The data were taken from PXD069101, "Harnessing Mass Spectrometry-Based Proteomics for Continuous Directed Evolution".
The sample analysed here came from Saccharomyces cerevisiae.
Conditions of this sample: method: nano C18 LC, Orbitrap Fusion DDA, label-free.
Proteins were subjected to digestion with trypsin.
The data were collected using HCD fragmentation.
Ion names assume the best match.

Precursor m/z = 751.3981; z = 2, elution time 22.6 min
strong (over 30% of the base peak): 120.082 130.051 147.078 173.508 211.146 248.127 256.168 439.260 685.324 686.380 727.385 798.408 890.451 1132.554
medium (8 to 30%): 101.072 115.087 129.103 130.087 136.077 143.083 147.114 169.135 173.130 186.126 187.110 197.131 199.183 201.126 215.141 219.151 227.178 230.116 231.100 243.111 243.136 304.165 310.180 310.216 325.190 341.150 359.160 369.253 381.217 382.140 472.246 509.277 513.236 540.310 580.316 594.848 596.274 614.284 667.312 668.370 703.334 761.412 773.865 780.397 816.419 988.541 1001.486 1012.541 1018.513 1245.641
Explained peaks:
  147.114 y1+
  761.412 y7+
  988.541 y9+
  129.103 y1-H2O+
  130.087 y1-NH3+
  186.126 y2-H2O+
  187.110 y2-NH3+
Peptide call: IGDEVNIEVDLTGK (0.60)